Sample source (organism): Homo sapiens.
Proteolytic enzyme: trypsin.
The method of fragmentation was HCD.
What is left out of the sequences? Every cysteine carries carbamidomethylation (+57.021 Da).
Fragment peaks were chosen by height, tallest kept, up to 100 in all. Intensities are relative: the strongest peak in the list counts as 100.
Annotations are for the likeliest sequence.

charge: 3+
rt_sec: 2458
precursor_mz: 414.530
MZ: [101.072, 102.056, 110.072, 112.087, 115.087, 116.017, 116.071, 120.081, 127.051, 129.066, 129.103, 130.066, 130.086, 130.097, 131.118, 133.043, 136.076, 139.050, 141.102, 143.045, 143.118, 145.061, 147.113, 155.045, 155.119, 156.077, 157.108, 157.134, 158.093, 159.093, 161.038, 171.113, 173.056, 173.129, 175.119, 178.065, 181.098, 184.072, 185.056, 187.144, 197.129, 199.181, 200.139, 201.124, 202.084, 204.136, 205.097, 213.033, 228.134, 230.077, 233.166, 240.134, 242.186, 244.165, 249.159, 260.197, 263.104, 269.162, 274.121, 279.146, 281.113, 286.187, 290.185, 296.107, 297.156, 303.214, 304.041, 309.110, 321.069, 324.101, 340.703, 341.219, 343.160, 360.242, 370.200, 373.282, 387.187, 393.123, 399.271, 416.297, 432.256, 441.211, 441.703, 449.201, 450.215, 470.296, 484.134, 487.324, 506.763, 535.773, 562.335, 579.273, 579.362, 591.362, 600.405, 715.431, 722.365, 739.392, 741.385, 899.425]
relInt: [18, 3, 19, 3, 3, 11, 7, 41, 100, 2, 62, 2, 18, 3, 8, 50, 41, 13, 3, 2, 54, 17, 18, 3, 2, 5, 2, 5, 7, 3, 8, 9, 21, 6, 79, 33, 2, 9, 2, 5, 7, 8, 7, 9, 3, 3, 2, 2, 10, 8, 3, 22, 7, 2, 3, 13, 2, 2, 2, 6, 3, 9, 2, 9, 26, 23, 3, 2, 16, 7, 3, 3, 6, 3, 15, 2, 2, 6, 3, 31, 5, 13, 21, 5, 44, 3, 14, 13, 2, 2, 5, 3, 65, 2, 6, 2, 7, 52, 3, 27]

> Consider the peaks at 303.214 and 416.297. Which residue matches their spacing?
For a gap of 113.083, the match is leucine or isoleucine (L/I), with residue mass 113.084.

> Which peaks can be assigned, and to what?
175.12 = y1+ +R | 303.21 = y2+ +K | 416.30 = y3+ +L | 579.36 = y4+ +Y | 290.19 = y4++ | 739.39 = y5+ +C | 370.20 = y5++ | 899.43 = y6+ +C | 450.22 = y6++ | 173.06 = b2+ +GD | 230.08 = b3+ +G | 343.16 = b4+ +L | 157.11 = y1-H2O+ | 158.09 = y1-NH3+ | 286.19 = y2-NH3+ | 399.27 = y3-NH3+ | 200.14 = y3-NH3++ | 562.34 = y4-NH3+ | 722.37 = y5-NH3+ | 441.70 = y6-NH3++ | 155.05 = b2-H2O+ | 145.06 = a2+ | 202.08 = a3+ | 484.13 = int CCY | 112.09 = R-NH3 immonium | 133.04 = C(cam) immonium | 136.08 = Y immonium

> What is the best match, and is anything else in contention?
GDGLCCYLKR [0.99]

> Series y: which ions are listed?
y1, y2, y3, y4, y5 and y6.